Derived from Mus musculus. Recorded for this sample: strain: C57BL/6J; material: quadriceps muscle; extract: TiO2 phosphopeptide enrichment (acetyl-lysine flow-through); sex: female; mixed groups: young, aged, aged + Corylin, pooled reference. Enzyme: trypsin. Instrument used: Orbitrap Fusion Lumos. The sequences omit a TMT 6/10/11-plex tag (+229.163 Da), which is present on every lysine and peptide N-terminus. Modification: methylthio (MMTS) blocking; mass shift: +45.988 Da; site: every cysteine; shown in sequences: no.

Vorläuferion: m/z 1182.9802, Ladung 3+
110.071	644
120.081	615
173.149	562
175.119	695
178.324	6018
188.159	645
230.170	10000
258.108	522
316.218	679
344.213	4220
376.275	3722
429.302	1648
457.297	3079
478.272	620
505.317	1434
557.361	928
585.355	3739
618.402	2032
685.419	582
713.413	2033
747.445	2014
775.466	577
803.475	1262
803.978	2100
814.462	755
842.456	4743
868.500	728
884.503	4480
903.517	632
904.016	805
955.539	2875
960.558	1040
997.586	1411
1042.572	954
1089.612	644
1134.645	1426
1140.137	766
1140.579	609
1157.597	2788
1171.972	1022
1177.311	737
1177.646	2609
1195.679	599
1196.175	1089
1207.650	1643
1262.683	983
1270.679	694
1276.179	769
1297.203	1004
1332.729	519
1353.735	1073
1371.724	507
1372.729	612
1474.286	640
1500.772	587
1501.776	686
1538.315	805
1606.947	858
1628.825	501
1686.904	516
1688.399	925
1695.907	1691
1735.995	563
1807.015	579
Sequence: NLQQEISDLTEQIAEGGKHIHELEK (almost certain, 99%)
PTMs: only the fixed ones; Elemental formula: C146[13C]12H259N38[15N]3O50; Theoretical neutral mass: 3545.9298 Da; Precursor mass error: -3.1 ppm; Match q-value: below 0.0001
Fragment ions: {"imm(H)": 110.07, "cleaved tag": 230.17, "int. QE": 258.11, "a(1)": 316.22, "b(1)": 344.21, "y(1)": 376.28, "a(2)": 429.30, "b(2)": 457.30, "y(2)": 505.32, "a(3)": 557.36, "b(3)": 585.36, "y(3)": 618.40, "a(4)": 685.42, "b(4)": 713.41, "y(4)": 747.45, "y(10)(2+)": 803.48, "y(10)(2+) M+1": 803.98, "a(5)": 814.46, "b(5)": 842.46, "y(5)": 884.50, "y(12)(2+)": 903.52, "y(12)(2+) M+1": 904.02, "b(6)": 955.54, "y(6)": 997.59, "b(7)": 1042.57, "y(7)": 1134.65, "b(8)-17": 1140.58, "b(8)": 1157.60, "p-17(3+)": 1177.31, "p-17(3+) M+1": 1177.65, "y(17)(2+)": 1195.68, "y(17)(2+) M+1": 1196.18, "b(9)": 1270.68, "b(10)": 1371.72, "b(10) M+1": 1372.73, "b(11)": 1500.77, "b(11) M+1": 1501.78, "b(12)": 1628.83}